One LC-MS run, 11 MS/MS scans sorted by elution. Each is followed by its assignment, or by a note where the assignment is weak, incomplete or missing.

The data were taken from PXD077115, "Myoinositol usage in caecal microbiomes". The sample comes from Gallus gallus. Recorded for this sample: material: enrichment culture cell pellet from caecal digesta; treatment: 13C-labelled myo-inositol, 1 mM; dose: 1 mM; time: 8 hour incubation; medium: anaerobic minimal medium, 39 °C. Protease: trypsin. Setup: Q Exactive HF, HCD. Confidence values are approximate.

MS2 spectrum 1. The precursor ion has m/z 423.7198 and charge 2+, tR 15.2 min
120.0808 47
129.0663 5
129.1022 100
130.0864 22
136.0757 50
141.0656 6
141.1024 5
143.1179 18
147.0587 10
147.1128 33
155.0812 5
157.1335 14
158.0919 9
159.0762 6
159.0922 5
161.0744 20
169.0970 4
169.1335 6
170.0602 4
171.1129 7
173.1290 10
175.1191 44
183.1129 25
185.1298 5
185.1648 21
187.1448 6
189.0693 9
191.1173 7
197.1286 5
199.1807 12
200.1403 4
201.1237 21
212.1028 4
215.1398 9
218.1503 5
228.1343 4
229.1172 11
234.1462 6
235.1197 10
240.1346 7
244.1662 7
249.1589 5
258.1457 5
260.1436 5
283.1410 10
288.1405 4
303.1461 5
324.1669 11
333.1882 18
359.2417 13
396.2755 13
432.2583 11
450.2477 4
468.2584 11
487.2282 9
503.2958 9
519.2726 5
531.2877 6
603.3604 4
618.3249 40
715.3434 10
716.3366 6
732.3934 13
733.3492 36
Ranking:
#1 DLDAREK [weak, 40%]
#2 LDDAREK [very weak, 5%]
Annotation (top candidate): 129.1022 (y1-H2O); 130.0864 (y1-NH3); 147.1128 (y1); 201.1237 (a2); 229.1172 (b2); 258.1457 (y2-H2O); 432.2583 (y3); 503.2958 (y4); 618.3249 (y5)

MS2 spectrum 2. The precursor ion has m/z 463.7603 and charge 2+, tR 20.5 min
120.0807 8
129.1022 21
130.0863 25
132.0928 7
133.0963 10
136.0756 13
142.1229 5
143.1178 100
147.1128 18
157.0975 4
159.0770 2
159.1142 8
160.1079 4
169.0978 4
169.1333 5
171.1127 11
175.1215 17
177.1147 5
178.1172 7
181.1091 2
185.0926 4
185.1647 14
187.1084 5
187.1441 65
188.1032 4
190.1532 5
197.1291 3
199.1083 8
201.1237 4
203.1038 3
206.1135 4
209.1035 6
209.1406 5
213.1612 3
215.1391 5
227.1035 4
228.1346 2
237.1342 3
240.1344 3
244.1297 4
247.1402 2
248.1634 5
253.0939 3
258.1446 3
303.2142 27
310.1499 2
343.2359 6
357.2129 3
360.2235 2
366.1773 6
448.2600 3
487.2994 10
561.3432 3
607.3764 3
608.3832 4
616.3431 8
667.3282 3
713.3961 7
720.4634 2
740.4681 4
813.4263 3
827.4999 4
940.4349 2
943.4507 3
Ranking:
#1 LHLDMGIK [weak, 40%]
#2 TTRKEYK picked at isotope +1 [very weak, 10%]
Annotation (top candidate): 129.1022 (y1-H2O); 130.0863 (y1-NH3); 147.1128 (y1); 240.1344 (b4(2+)); 448.2600 (y4); 667.3282 (b6); 813.4263 (y7)

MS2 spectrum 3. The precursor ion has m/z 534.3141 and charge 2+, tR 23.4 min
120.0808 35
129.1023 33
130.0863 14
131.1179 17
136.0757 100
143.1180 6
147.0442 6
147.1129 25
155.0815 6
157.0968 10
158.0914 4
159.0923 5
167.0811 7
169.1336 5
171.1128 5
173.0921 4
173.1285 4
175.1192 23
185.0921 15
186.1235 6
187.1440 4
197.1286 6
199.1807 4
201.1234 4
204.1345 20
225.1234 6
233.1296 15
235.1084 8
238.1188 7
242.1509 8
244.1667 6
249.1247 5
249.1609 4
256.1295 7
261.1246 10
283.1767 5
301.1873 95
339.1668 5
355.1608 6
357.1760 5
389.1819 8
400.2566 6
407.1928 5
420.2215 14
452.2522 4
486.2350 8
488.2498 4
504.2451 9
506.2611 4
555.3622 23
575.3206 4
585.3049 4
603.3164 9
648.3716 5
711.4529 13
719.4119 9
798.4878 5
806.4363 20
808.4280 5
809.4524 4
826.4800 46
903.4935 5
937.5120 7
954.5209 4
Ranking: none found

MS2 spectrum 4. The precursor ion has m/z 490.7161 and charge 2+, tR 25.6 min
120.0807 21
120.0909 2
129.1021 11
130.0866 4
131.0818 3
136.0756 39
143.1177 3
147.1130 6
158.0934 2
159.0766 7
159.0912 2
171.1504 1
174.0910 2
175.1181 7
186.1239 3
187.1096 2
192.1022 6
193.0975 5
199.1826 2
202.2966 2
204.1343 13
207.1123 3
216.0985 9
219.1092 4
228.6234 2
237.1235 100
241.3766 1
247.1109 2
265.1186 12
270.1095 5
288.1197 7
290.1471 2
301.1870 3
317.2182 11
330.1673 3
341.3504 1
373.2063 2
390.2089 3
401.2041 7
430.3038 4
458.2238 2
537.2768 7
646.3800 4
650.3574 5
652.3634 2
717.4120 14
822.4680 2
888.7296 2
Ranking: none found

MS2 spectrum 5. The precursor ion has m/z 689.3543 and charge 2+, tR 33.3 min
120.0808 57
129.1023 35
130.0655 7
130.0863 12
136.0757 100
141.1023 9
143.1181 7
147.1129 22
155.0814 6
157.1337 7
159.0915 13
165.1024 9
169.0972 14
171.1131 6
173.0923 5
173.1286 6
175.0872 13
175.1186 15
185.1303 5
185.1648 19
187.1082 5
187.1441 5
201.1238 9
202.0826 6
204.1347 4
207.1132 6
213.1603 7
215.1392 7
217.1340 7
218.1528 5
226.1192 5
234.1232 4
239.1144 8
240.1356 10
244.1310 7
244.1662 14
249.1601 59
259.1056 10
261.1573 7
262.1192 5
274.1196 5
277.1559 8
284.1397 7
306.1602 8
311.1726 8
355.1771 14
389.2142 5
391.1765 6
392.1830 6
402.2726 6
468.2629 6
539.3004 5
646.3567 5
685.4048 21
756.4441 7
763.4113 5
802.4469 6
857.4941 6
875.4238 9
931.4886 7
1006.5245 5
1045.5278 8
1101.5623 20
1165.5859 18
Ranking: unknown

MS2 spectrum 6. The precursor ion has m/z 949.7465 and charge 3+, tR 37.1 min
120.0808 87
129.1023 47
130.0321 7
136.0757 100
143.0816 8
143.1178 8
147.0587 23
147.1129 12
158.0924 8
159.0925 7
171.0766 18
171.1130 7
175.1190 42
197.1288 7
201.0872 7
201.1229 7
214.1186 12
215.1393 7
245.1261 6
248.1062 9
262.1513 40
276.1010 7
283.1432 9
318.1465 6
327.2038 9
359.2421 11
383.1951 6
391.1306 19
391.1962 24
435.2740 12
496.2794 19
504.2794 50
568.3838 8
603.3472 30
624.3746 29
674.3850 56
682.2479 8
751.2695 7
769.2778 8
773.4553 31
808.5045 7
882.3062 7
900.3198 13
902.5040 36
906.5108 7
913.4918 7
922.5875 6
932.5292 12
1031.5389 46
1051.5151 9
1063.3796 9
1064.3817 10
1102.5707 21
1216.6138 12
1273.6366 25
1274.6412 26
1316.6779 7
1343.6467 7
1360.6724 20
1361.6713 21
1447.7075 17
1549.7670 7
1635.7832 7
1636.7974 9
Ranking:
#1 C(+57.02)TDAGYSM(+15.99)YFSTSSGNAEEVAVLESR [strong, 90%]
Protein's organism: Gallus gallus
Annotation: 120.0808 (immonium F); 136.0757 (immonium Y); 143.1178 (VA-CO internal); 158.0924 (y1-NH3); 171.1130 (VA internal); 175.1190 (y1); 201.0872 (AE internal); 245.1261 (y2-NH3); 262.1513 (y2); 391.1962 (y3); 504.2794 (y4); 603.3472 (y5); 674.3850 (y6); 773.4553 (y7); 902.5040 (y8); 1031.5389 (y9); 1102.5707 (y10); 1216.6138 (y11); 1273.6366 (y12); 1274.6412 (y12 isotope); 1343.6467 (y13-NH3); 1360.6724 (y13); 1361.6713 (y13 isotope); 1447.7075 (y14); 1635.7832 (y16); 1636.7974 (y16 isotope)

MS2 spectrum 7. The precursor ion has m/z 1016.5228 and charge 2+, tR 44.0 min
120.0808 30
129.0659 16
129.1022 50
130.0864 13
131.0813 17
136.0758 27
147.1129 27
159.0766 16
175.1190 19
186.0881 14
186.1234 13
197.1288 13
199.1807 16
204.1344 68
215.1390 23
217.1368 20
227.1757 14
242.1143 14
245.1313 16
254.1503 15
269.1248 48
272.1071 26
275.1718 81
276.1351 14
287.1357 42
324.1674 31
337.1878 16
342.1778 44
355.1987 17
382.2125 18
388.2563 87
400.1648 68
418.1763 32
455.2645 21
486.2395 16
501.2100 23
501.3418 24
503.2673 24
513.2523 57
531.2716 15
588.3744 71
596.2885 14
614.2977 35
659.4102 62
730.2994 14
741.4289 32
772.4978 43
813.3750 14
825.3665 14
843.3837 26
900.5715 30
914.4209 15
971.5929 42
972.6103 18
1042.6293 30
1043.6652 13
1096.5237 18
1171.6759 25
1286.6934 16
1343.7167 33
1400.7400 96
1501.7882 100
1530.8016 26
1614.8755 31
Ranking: unknown

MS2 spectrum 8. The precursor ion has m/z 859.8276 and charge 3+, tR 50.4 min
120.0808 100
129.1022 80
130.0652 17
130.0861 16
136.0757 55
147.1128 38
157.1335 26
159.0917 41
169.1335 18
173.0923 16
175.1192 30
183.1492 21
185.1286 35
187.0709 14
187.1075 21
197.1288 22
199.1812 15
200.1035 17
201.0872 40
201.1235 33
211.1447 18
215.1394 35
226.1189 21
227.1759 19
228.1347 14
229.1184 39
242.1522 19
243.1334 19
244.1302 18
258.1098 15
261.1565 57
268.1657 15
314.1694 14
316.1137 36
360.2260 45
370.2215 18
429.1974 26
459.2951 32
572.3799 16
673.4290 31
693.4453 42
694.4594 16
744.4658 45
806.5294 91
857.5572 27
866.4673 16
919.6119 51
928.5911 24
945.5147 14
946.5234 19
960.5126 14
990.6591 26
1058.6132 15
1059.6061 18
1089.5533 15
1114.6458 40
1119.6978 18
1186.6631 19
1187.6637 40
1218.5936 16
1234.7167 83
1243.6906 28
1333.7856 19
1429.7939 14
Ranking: no peptide assigned

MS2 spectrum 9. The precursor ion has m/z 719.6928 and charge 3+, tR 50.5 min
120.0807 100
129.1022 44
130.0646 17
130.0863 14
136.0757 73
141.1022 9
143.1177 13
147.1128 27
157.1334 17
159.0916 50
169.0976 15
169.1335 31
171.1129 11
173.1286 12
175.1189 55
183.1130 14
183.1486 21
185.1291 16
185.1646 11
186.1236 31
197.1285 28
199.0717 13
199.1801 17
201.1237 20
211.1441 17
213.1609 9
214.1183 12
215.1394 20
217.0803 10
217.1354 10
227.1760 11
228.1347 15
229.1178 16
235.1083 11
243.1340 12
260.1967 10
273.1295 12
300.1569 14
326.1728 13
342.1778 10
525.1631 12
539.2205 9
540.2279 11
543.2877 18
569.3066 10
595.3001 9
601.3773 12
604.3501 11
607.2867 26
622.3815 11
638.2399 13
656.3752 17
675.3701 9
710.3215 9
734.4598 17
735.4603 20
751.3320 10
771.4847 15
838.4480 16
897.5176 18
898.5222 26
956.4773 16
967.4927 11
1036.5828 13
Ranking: unassigned

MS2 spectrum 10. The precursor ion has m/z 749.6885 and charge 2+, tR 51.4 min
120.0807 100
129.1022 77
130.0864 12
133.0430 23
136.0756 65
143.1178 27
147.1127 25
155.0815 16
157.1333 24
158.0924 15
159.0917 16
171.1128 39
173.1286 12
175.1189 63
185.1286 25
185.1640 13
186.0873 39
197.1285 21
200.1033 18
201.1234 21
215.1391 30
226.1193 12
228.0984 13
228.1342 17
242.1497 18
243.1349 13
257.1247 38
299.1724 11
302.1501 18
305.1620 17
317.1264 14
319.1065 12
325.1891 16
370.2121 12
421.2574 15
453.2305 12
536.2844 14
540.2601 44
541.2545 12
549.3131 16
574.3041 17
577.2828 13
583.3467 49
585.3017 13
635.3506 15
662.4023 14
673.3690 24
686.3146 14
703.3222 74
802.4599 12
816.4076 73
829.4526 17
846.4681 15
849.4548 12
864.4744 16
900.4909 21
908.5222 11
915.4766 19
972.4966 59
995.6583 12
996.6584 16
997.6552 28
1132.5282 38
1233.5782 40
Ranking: unidentified
A peptide near this m/z would explain some peaks: VAAQGFVVGAITC(+57.02)GVLYSMFR [z=3] - 171.1128 (b2); 175.1189 (y1); 242.1497 (b3); 453.2305 (y3); 540.2601 (y4); 673.3690 (b7); 703.3222 (y5); 816.4076 (y6); 829.4526 (b9); 900.4909 (b10); 915.4766 (y7); 972.4966 (y8); 1132.5282 (y9); 1233.5782 (y10)

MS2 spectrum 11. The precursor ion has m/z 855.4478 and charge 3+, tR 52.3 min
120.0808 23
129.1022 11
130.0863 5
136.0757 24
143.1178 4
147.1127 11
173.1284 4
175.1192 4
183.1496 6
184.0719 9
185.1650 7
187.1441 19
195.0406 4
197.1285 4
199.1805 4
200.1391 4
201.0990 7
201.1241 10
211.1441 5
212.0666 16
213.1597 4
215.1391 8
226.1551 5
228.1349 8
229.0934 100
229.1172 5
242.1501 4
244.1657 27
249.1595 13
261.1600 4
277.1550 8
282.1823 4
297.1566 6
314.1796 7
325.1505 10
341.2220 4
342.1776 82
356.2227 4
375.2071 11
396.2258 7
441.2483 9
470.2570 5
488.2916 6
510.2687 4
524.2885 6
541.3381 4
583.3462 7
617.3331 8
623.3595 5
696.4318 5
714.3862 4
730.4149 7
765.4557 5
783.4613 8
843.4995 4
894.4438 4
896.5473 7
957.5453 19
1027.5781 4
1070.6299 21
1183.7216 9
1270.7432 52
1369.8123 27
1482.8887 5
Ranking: not identified
A peptide near this m/z would explain some peaks: NNLVSLINLLELMPK [z=2] - 147.1127 (y1); 229.0934 (b2); 244.1657 (y2); 342.1776 (b3); 375.2071 (y3); 441.2483 (b4); 488.2916 (y4); 617.3331 (y5); 730.4149 (y6); 843.4995 (y7); 957.5453 (y8); 1070.6299 (y9); 1270.7432 (y11); 1369.8123 (y12); 1482.8887 (y13)